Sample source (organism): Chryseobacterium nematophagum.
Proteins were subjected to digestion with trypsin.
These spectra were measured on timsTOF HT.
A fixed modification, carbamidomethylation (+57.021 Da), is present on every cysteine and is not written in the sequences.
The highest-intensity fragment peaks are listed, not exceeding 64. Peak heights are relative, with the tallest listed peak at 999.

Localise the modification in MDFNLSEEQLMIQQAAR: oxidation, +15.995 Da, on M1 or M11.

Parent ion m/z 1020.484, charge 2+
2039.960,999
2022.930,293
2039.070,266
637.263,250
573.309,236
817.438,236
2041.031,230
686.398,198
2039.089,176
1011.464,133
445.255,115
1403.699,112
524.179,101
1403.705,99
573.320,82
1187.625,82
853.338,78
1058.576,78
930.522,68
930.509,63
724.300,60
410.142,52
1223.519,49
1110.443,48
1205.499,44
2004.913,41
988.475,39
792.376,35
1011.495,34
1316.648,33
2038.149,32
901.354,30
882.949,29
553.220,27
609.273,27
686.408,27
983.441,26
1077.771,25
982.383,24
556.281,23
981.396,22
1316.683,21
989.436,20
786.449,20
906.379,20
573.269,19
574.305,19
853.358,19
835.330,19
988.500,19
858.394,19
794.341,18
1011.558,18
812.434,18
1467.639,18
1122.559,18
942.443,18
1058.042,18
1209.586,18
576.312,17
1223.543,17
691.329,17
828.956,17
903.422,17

The assignment to M1 agrees with b5+ at 637.263, y7+ at 817.438 and y12+ at 1403.699, while the assignment to M11 does not. Site assignment: M1 (M[Oxidation]DFNLSEEQLMIQQAAR).

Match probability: 0.99
What each peak is:
410.142	b3+
445.255	y4+
524.179	b4+
556.281	y5-NH3+
573.269	b5-CH4SO+
573.309	y5+
609.273	a5+
637.263	b5+
686.398	y6+
724.300	b6+
817.438	y7+
835.330	b7-H2O+
853.338	b7+
930.522	y8+
982.383	b8+
988.475	precursor-CH4SO++
1011.464	precursor-H2O++
1058.576	y9+
1110.443	b9+
1187.625	y10+
1205.499	b10-H2O+
1223.519	b10+
1316.648	y11+
1403.699	y12+
1467.639	b12+
2039.960	precursor+